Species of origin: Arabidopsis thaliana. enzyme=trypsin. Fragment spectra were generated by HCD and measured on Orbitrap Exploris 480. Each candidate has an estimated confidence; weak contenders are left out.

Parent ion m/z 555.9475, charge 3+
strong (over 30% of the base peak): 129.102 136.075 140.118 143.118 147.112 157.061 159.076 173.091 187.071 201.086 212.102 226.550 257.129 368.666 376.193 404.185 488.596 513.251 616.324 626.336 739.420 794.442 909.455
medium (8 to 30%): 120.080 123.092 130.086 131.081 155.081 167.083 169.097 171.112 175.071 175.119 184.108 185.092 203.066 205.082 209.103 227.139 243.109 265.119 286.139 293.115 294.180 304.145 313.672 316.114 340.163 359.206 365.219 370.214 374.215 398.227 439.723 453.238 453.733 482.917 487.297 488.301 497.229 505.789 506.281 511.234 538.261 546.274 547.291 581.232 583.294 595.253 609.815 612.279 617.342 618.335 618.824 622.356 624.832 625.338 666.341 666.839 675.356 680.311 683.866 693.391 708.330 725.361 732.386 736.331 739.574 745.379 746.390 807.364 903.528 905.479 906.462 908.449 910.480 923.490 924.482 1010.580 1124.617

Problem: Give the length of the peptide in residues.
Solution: 15 residues long.

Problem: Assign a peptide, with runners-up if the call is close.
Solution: {"SDPNQNTGIIIHNSR": "firm"}

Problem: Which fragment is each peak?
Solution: 175.071 (a2), 175.119 (y1), 203.066 (b2), 257.129 (y4^2), 313.672 (y5^2), 340.163 (int. PNQ), 370.214 (y6^2), 376.193 (y3), 488.596 (y13^3), 505.789 (y9^2), 513.251 (y4), 626.336 (y5), 675.356 (y12-NH3^2), 683.866 (y12^2), 732.386 (y13^2), 739.420 (y6), 1010.580 (y9), 1124.617 (y10)